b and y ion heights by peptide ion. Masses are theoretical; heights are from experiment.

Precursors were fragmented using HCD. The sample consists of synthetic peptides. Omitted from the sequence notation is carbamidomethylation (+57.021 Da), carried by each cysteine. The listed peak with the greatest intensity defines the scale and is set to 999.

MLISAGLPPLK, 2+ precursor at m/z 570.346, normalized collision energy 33
454.302 (999) = y4
782.477 (481) = y8
245.132 (430) = b2
895.561 (266) = y9
695.445 (165) = y7
624.408 (125) = y6
357.250 (67) = y3
1008.645 (49) = y10
358.216 (37) = b3
147.113 (33) = y1
567.386 (25) = y5
260.197 (16) = y2
445.248 (14) = b4
573.307 (13) = b6
686.391 (6) = b7
516.285 (3) = b5

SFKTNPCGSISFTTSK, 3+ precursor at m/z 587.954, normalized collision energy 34
670.341 (999) = y6
578.293 (674) = b5
927.478 (633) = y9
147.113 (619) = y1
335.193 (335) = y3
583.309 (302) = y5
436.240 (301) = y4
234.145 (295) = y2
235.108 (285) = b2
783.425 (208) = y7
592.784 (175) = y11^2
870.457 (166) = y8
764.377 (156) = y14^2
675.346 (137) = b6
1087.509 (126) = y10
464.243 (119) = y9^2
464.250 (119) = b4
338.177 (95) = b6^2
979.430 (74) = b9
1184.562 (53) = y11

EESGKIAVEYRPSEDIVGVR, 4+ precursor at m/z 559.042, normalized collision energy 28
331.209 (999) = y3
430.277 (864) = y4
710.365 (560) = y12^2
659.025 (494) = y18^3
645.844 (347) = y11^2
759.899 (228) = y13^2
795.418 (203) = y14^2
845.900 (192) = b15^2
215.642 (165) = y4^2
175.119 (90) = y1
851.960 (86) = y15^2
543.361 (80) = y5
902.442 (76) = b16^2
630.014 (71) = y17^3
259.092 (53) = b2
702.039 (44) = y19^3
564.312 (38) = y10^2
644.325 (32) = b6
658.388 (31) = y6
971.516 (26) = y9
274.187 (22) = y2

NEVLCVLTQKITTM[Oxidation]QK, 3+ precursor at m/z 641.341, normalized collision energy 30
790.431 (999) = y13^2
839.965 (755) = y14^2
244.093 (702) = b2
733.889 (643) = y12^2
343.161 (432) = b3
653.874 (272) = y11^2
604.339 (257) = y10^2
624.302 (231) = y5
147.113 (210) = y1
547.797 (166) = y9^2
865.481 (148) = y7
737.386 (147) = y6
1094.587 (127) = y9
497.273 (122) = y8^2
1207.672 (121) = y10
993.540 (57) = y8
523.254 (42) = y4
275.171 (42) = y2

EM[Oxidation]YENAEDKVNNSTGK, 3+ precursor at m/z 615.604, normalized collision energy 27
784.863 (999) = y14^2
638.810 (565) = y12^2
703.331 (418) = y13^2
581.789 (260) = y11^2
620.300 (118) = y6
481.749 (108) = y9^2
546.270 (99) = y10^2
277.085 (74) = b2
719.368 (74) = y7
424.235 (45) = y8^2
204.134 (37) = y2
506.257 (32) = y5
962.490 (30) = y9
847.463 (27) = y8
305.182 (24) = y3
392.214 (23) = y4
858.381 (20) = y15^2
1091.533 (17) = y10
147.113 (16) = y1
440.149 (10) = b3
1162.570 (8) = y11
1276.613 (7) = y12
754.271 (6) = b6
360.188 (6) = y7^2
569.191 (4) = b4
683.234 (3) = b5
310.654 (3) = y6^2
998.341 (3) = b8
883.314 (2) = b7
613.256 (2) = b10^2

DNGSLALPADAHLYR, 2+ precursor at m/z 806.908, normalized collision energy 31
942.479 (999) = y8
1126.600 (205) = y10
1055.563 (205) = y9
659.362 (147) = y5
558.252 (81) = b6
471.743 (54) = y8^2
374.131 (53) = b4
230.077 (49) = b2
1239.684 (47) = y11
287.099 (41) = b3
845.426 (30) = y7
338.182 (27) = y2
774.389 (25) = y6
487.215 (25) = b5
175.119 (22) = y1
588.325 (22) = y4
528.285 (22) = y9^2
451.266 (21) = y3
671.336 (17) = b7
1383.738 (16) = y13

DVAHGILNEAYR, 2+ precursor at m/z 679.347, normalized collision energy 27
536.780 (999) = y9^2
935.495 (990) = y8
572.299 (492) = y10^2
765.389 (314) = y6
423.199 (262) = b4
1072.553 (173) = y9
878.473 (150) = y7
621.833 (141) = y11^2
480.220 (134) = b5
593.304 (131) = b6
215.103 (127) = b2
652.305 (111) = y5
1143.591 (74) = y10
409.219 (73) = y3
175.119 (63) = y1
1020.511 (47) = b10
949.474 (45) = b9
706.388 (42) = b7
338.182 (37) = y2
286.140 (20) = b3
1183.574 (18) = b11
538.262 (16) = y4

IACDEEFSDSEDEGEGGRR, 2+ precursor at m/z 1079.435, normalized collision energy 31
849.846 (999) = y15^2
760.370 (807) = y7
1091.471 (565) = y10
546.239 (375) = y10^2
175.119 (325) = y1
631.327 (288) = y6
785.324 (267) = y14^2
445.263 (243) = y4
1067.399 (208) = b9
987.374 (200) = y17^2
720.803 (190) = y13^2
718.271 (125) = b6
345.159 (119) = b3
1022.893 (117) = y18^2
1398.500 (99) = b12
875.397 (98) = y8
865.340 (97) = b7
460.186 (89) = b4
589.229 (67) = b5
1440.599 (55) = y13
603.753 (45) = y11^2
1569.641 (44) = y14